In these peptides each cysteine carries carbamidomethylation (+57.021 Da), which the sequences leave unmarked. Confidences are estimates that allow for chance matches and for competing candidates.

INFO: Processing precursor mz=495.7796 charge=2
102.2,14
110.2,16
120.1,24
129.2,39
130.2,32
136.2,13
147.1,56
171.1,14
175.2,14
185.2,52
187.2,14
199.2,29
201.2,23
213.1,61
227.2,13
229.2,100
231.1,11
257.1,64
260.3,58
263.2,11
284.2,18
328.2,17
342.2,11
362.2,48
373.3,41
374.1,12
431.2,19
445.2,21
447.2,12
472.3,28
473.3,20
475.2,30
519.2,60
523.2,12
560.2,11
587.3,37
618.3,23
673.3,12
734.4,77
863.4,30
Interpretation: [Delta:H(2)C(2)]-TEFDVILK
Reliability: fairly high, 85%
Competing matches: nothing close
Modifications: an acetaldehyde adduct on the N-terminus
Monoisotopic mass: 989.5433 Da
Precursor error: +1.3 ppm
Bonds covered: 7 of 7
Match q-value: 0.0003
Labelled peaks:
imm. F	120.1
y_1-H2O	129.2
y_1	147.1
a_2	229.2
b_2	257.1
y_2	260.3
y_3	373.3
y_3 13C	374.1
y_4	472.3
b_4	519.2
y_5	587.3
b_5	618.3
y_6	734.4
y_7	863.4

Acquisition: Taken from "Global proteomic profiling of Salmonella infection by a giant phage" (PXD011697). Species: Salmonella phage SPN3US. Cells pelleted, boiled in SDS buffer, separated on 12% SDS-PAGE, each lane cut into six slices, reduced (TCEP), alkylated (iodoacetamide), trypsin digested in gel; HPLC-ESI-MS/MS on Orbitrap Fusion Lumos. Recorded for this sample: material: cells; medium: M9CA medium with glucose. Enzyme: trypsin. Instrument used: Orbitrap Fusion Lumos. Expect fragment mass errors of up to 0.5 m/z.